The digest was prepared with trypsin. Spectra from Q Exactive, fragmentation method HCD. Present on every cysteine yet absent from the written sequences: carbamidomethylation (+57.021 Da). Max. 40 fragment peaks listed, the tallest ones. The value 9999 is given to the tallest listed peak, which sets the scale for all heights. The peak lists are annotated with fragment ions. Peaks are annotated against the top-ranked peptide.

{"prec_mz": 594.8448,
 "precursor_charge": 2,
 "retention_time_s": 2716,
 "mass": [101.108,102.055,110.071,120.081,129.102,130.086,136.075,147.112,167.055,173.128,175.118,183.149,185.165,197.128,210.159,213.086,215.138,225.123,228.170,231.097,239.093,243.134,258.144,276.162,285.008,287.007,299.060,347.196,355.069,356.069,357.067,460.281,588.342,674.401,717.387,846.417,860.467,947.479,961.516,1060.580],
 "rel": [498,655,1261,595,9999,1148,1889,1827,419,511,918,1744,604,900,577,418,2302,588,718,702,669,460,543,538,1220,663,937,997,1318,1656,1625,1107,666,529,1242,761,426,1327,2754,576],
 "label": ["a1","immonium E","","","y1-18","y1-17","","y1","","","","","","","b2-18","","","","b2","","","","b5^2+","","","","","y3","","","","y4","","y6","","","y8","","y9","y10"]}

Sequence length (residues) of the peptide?
Peptide length = 11 residues.

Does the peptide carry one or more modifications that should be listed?
No, there is none to report.

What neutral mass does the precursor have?
1187.675 Da, i.e. (m/z − 1.00728) × 2.

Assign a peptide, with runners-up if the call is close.
KVTADTLLAEK, 0.99

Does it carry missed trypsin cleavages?
1 (after K1).